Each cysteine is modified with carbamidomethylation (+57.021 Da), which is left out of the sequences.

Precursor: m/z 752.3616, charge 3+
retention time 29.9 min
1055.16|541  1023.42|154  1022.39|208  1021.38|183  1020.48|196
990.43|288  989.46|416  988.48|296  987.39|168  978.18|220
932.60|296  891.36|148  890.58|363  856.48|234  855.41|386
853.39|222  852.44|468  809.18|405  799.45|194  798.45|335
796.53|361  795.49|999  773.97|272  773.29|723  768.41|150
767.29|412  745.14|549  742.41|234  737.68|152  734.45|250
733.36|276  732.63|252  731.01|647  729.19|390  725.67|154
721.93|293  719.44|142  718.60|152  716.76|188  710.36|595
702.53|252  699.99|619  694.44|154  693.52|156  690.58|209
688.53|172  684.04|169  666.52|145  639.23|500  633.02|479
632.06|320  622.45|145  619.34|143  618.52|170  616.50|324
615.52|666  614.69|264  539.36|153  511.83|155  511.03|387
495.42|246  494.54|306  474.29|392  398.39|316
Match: no peptide assigned

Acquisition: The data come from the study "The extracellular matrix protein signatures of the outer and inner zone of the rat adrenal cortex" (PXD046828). In terms of species, the sample is from Rattus norvegicus. Recorded for this sample: strain: Sprague-Dawley; extract: decellularized extracellular matrix; sex: female. Proteolysis: trypsin. For these measurements the instrument was LTQ Orbitrap Velos and fragmentation was done by CID. The fragment scans are low resolution (about ±0.5 m/z).